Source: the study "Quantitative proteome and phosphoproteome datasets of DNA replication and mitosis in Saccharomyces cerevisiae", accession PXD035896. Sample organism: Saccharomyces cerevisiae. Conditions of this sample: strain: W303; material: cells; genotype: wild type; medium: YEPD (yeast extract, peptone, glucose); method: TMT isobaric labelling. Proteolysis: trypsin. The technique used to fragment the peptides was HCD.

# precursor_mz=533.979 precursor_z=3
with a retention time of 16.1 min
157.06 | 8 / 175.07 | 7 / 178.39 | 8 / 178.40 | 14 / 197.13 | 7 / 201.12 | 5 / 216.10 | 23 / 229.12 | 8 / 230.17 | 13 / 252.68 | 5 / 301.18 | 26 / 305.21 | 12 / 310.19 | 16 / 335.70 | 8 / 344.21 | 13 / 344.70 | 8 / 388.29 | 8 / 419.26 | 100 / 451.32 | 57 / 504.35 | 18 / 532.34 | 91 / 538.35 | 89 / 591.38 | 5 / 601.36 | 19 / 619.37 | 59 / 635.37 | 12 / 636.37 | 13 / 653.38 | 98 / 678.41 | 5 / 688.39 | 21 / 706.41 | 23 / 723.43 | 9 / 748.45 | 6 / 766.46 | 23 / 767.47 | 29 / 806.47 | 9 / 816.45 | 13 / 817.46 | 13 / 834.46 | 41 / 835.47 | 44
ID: (tmtpro)-NISSQLDSK(tmtpro)
Reliability: confident, 99%
Not ruled out: none found
Chemical formula: C56[13C]14H120N14[15N]4O23
Calculated monoisotopic mass: 1598.9125 Da
Species: Saccharomyces cerevisiae
Labelled peaks: 419.26 b1+; 653.38 y3+; 532.34 b2+; 538.35 y2+; 619.37 b3+; 451.32 y1+; 835.47 b5+ isotope; 834.46 b5+; 216.10 internal SQ; 766.46 y4+; 706.41 b4+; 688.39 b4-H2O+; 601.36 b3-H2O+; 504.35 a2+; 817.46 b5-H2O+ isotope; 816.45 b5-H2O+; 305.21 intact tag; 635.37 y3-H2O+; 806.47 a5+; 229.12 internal LD; 157.06 internal SS-H2O; 175.07 internal SS; 748.45 y4-H2O+; 591.38 a3+; 678.41 a4+; 201.12 internal IS